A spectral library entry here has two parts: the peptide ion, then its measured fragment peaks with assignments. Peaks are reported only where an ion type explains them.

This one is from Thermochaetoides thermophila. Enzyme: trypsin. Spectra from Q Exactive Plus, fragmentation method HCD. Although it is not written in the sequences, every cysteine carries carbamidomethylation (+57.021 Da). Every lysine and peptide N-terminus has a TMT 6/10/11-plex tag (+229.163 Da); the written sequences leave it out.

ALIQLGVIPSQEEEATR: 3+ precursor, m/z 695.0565
102.054 : 45 imm(E)
175.119 : 68 y1
230.169 : 171 tag ion
414.291 : 78 b2
523.740 : 119 y9++
527.374 : 130 b3
605.289 : 42 y5
655.433 : 318 b4
734.329 : 52 y6
768.516 : 80 b5
825.538 : 563 b6
862.390 : 39 y7
896.614 : 76 a7
924.606 : 351 b7
949.420 : 141 y8
1028.465 : 43 y9-H2O
1037.685 : 71 b8
1046.473 : 999 y9
1159.560 : 80 y10
ID confidence: very high, 99%

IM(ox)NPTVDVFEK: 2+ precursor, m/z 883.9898
230.170 : 303 tag ion
315.258 : 176 a1
343.253 : 120 b1
376.275 : 126 y1
426.290 : 44 b2-CH4SO
490.289 : 35 b2
505.317 : 45 y2
540.333 : 115 b3-CH4SO
576.336 : 19 a3
604.331 : 57 b3
652.385 : 83 y3
738.436 : 18 b5-CH4SO
751.455 : 130 y4
837.500 : 22 b6-CH4SO
851.991 : 999 prec-CH4SO++
866.481 : 85 y5
875.480 : 32 prec-NH3++
952.528 : 73 b7-CH4SO
965.549 : 42 y6
1016.526 : 51 b7
1051.597 : 28 b8-CH4SO
1163.648 : 130 y8
1277.692 : 37 y9
1360.728 : 66 y10-CH4SO
ID confidence: very high, 99%

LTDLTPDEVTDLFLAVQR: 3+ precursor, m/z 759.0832
120.080 : 24 imm(F)
175.118 : 77 y1
183.112 : 19 VT-H2O internal
185.091 : 23 PD-CO internal
201.123 : 27 VT internal
213.086 : 191 PD internal
217.081 : 26 TD internal
229.117 : 15 DL internal
230.169 : 25 tag ion
245.076 : 19 DE internal
261.159 : 17 LF internal
286.150 : 38 y2-NH3
303.176 : 60 y2
314.134 : 62 TPD internal
330.164 : 24 TDL internal
342.128 : 351 PDE internal
343.253 : 31 b1
402.245 : 127 y3
441.196 : 63 PDEV internal
443.177 : 16 TPDE internal
444.301 : 17 b2
473.282 : 230 y4
542.246 : 23 PDEVT internal
559.328 : 209 b3
586.366 : 264 y5
657.272 : 64 PDEVTD internal
672.412 : 277 b4
733.434 : 393 y6
745.463 : 67 a5
755.449 : 101 b5-H2O
773.459 : 999 b5
846.517 : 194 y7
961.544 : 237 y8
985.540 : 126 b7
1044.581 : 23 y9-H2O
1062.592 : 426 y9
1086.588 : 18 a8
1114.580 : 321 b8
1161.659 : 80 y10
1213.647 : 57 b9
1290.704 : 35 y11
1405.721 : 32 y12
1429.726 : 60 b11
1502.781 : 36 y13
1503.777 : 36 y13 isotope
ID confidence: very high, 99%

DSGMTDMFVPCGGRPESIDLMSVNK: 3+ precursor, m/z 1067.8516
120.081 : 87 imm(F)
230.169 : 701 tag ion
345.196 : 364 b1
376.275 : 293 y1
432.230 : 105 b2
489.249 : 149 b3
490.317 : 310 y2
589.387 : 116 y3
592.296 : 84 a4
620.289 : 207 b4
676.419 : 168 y4
721.338 : 103 b5
807.458 : 167 y5
836.364 : 999 b6
870.887 : 230 b14++
920.542 : 536 y6
967.403 : 320 b7
983.932 : 150 b16++
986.492 : 95 y16-NH3++
986.996 : 134 y16-NH3++ isotope
995.005 : 576 y16++
995.508 : 777 y16++ isotope
1035.571 : 110 y7
1044.539 : 106 y17++
1061.847 : 190 prec-H2O+++
1062.180 : 525 prec-NH3+++
1114.473 : 472 b8
1118.070 : 143 y18++
1141.504 : 554 b19++
1183.594 : 421 y19++
1184.095 : 753 y19++ isotope
1213.540 : 527 b9
1235.688 : 116 y9
1241.108 : 95 y20++
1429.188 : 101 y24++
1429.679 : 282 y24++ isotope
1461.781 : 143 y11
ID confidence: very high, 99%